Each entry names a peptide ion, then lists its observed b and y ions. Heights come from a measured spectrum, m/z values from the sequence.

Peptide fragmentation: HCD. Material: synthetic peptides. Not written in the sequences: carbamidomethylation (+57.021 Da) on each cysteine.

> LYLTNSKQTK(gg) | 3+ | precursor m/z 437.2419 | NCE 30
• 261.156 <35.0> y1
• 277.155 <100.0> b2
• 353.198 <4.0> y5++
• 362.203 <22.0> y2
• 390.239 <4.0> b3
• 410.220 <8.0> y6++
• 460.743 <24.0> y7++
• 490.262 <8.0> y3
• 517.285 <10.0> y8++
• 598.817 <6.0> y9++
• 618.357 <15.0> y4
• 705.389 <43.0> y5
• 819.432 <49.0> y6
• 920.480 <59.0> y7
• 1033.564 <6.0> y8

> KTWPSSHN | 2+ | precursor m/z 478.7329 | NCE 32
• 230.150 <16.0> b2
• 364.162 <22.7> y6++
• 541.237 <10.7> y5
• 727.316 <100.0> y6
• 828.363 <20.0> y7

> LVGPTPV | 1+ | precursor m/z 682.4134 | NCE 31
• 213.160 <5.0> b2
• 215.139 <100.0> y2
• 270.181 <4.0> b3
• 316.187 <6.0> y3
• 413.239 <6.0> y4
• 468.282 <11.0> b5
• 470.261 <20.0> y5
• 569.329 <3.0> y6

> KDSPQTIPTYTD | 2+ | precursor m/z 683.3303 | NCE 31
• 134.045 <5.0> y1
• 235.092 <73.0> y2
• 244.129 <6.0> b2
• 329.164 <2.0> b6++
• 331.161 <8.0> b3
• 385.706 <2.0> b7++
• 398.156 <20.0> y3
• 434.232 <2.0> b8++
• 484.756 <2.0> b9++
• 499.203 <4.0> y4
• 556.273 <9.0> b5
• 596.256 <100.0> y5
• 616.812 <3.0> b11++
• 657.320 <16.0> b6
• 709.340 <6.0> y6
• 770.404 <100.0> b7
• 867.457 <2.0> b8
• 968.505 <22.0> b9
• 1131.568 <20.0> b10

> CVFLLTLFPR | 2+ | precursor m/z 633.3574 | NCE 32
• 175.119 <7.0> y1
• 260.106 <60.0> b2
• 272.172 <12.0> y2
• 407.175 <37.0> b3
• 419.240 <12.0> y3
• 520.259 <7.0> b4
• 532.324 <11.0> y4
• 633.372 <53.0> y5
• 746.456 <59.0> y6
• 859.540 <37.0> y7
• 1006.608 <100.0> y8
• 1105.677 <3.0> y9

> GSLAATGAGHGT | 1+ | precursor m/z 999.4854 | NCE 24
• 314.146 <29.0> y3
• 371.167 <41.0> y4
• 442.204 <12.0> y5
• 499.226 <46.0> y6
• 600.274 <47.0> y7
• 629.325 <8.0> b8
• 671.311 <23.0> y8
• 686.347 <10.0> b9
• 742.348 <18.0> y9
• 823.406 <100.0> b10
• 855.432 <8.0> y10
• 880.427 <54.0> b11

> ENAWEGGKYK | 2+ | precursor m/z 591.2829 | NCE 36
• 147.113 <17.0> y1
• 244.093 <53.0> b2
• 310.176 <34.0> y2
• 315.130 <29.0> b3
• 434.222 <5.0> y7++
• 438.271 <9.0> y3
• 469.740 <3.0> y8++
• 495.293 <12.0> y4
• 501.209 <3.0> b4
• 518.230 <5.0> b9++
• 526.762 <3.0> y9++
• 552.314 <92.0> y5
• 630.252 <1.0> b5
• 681.357 <100.0> y6
• 867.436 <58.0> y7
• 938.473 <36.0> y8
• 1035.453 <2.0> b9
• 1052.516 <2.0> y9

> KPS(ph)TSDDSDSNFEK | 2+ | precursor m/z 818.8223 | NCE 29
• 147.113 <18.0> y1
• 226.155 <100.0> b2
• 276.155 <14.0> y2
• 423.224 <10.0> y3
• 537.267 <5.0> y4
• 624.299 <28.0> y5
• 696.260 <8.0> b6
• 739.326 <5.0> y6
• 754.775 <18.0> y13++
• 811.287 <10.0> b7
• 826.358 <22.0> y7
• 941.385 <11.0> y8
• 1013.346 <12.0> b9
• 1056.412 <6.0> y9
• 1143.444 <11.0> y10
• 1214.421 <9.0> b11
• 1244.491 <17.0> y11
• 1361.489 <6.0> b12
• 1411.490 <26.0> y12
• 1490.532 <7.0> b13
• 1508.542 <4.0> y13